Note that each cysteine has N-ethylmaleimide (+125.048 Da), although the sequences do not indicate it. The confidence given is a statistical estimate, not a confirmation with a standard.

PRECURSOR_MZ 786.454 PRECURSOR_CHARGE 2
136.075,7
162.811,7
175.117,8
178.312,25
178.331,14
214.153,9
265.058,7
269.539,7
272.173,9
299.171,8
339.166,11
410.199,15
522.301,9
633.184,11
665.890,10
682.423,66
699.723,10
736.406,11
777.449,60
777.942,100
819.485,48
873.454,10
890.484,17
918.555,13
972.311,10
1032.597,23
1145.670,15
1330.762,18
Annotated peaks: 175.12 [y1 +R], 272.17 [y2 +P], 682.42 [y6], 819.49 [y7 +H], 918.56 [y8 +V], 1032.60 [y9 +N], 1145.67 [y10 +L], 1330.76 [y12 +NA], 665.89 [y12++], 890.48 [b8], 339.17 [b3-NH3], 410.20 [b4-NH3], 522.30 [b5-H2O], 736.41 [b7-NH3], 873.45 [b8-NH3], 214.15 [a2], 777.45 [precursor-H2O++], 777.94 [precursor-NH3++], 299.17 [internal LNA]
Top candidate: QLNALNVHPSILPR
Match confidence: secure
PTMs: none | Calculated mass: 1570.8944 Da | Matched intensity: 82% | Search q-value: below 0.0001 | Order not shown by the fragments: Q1-L2, N3-A4, P9-L12

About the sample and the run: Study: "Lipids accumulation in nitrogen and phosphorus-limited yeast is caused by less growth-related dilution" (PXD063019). Species in the dataset: Yarrowia lipolytica and Rhodotorula toruloides. Sample details: strain: IFO0880; material: cells; method: label-free data-dependent acquisition, Orbitrap Fusion Lumos. Enzyme: trypsin. Acquired with HCD fragmentation.